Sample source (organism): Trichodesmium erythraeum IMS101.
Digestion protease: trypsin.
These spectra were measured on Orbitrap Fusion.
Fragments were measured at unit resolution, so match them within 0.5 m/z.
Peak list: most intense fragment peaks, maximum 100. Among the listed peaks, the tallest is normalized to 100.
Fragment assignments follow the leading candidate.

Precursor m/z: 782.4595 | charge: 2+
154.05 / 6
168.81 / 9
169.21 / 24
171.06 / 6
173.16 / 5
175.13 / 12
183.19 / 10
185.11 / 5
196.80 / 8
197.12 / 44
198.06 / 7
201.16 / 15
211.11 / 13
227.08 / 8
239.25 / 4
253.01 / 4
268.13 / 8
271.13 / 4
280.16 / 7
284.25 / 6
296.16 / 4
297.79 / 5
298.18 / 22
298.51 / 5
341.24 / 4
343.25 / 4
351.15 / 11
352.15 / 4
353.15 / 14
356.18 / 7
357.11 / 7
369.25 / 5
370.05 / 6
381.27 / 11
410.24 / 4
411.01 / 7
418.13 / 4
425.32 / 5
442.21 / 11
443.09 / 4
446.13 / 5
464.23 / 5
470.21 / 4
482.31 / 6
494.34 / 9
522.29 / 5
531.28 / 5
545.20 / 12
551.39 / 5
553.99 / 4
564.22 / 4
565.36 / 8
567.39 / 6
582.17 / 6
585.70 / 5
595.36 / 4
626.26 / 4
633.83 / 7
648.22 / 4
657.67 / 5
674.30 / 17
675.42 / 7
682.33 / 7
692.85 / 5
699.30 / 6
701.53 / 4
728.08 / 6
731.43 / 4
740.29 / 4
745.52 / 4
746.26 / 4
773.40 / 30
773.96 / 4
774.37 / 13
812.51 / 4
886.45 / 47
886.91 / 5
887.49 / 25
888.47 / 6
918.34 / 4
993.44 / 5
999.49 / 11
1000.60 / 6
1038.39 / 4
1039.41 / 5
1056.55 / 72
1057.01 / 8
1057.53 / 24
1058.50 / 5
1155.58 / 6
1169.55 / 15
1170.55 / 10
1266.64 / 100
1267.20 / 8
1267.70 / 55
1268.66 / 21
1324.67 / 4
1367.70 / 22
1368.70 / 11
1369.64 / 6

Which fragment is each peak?
175.13 y1; 545.20 y4; 674.30 y5; 886.45 y7; 999.49 y8; 1056.55 y9; 1169.55 y10; 1266.64 y11; 633.83 y11++; 1367.70 y12; 197.12 b2; 298.18 b3; 565.36 b6; 280.16 b3-H2O; 169.21 a2; 675.42 y5 isotope; 1000.60 y8 isotope; 1170.55 y10 isotope; 1368.70 y12 isotope

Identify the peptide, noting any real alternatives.
1) PVTPLGILVEQLER: 99%

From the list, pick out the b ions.
b2, b3 and b6.